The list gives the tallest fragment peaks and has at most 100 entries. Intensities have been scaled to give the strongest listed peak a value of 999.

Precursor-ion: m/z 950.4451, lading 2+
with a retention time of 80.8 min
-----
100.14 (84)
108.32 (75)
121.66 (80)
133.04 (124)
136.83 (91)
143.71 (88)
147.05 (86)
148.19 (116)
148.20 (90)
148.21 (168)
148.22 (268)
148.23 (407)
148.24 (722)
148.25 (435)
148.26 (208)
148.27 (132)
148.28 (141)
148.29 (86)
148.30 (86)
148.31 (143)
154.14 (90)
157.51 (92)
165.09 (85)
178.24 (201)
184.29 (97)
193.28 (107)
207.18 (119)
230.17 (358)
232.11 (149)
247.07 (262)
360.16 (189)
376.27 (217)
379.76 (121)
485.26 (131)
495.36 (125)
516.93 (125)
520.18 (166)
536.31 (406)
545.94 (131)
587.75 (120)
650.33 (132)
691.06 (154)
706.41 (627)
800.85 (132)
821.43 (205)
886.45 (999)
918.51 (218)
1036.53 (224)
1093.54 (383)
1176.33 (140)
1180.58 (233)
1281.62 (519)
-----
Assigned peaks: 376.27 [y1 +K(tmt)] | 536.31 [y2 +C(cam)] | 706.41 [y4 +GL] | 821.43 [y5 +D] | 1036.53 [y7 +SQ] | 1093.54 [y8 +G] | 1180.58 [y9 +S] | 1281.62 [y10 +T] | 247.07 [b2 +MD] | 360.16 [b3 +L] | 520.18 [b4 +C(cam)] | 133.04 [immonium C(cam)] | 230.17 [tag ion]
Proposed sequence: MDLC(cam)VTSGSQDGLC(cam)K(tmt)
Confidence: very strong
Could also be: none
Mods: carbamidomethylation on C4, carbamidomethylation on C14 and a TMT 6/10/11-plex tag on K15 | Theoretical neutral mass: 1898.8739 Da | Error: +0.9 ppm | Explained intensity: 36% | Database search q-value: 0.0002 | Source protein: Aminotransferase class I/classII large domain-containing protein (AADAT, A0ABI7WUK7)

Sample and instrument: Taxonomy: Felis catus. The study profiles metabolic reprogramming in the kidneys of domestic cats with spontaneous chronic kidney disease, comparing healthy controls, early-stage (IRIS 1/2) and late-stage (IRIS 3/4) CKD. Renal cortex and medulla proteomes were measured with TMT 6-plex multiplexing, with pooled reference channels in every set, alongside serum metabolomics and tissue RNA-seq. Conditions of this sample: material: kidney cortex. enzyme=trypsin. For these measurements the instrument was Orbitrap Fusion Lumos.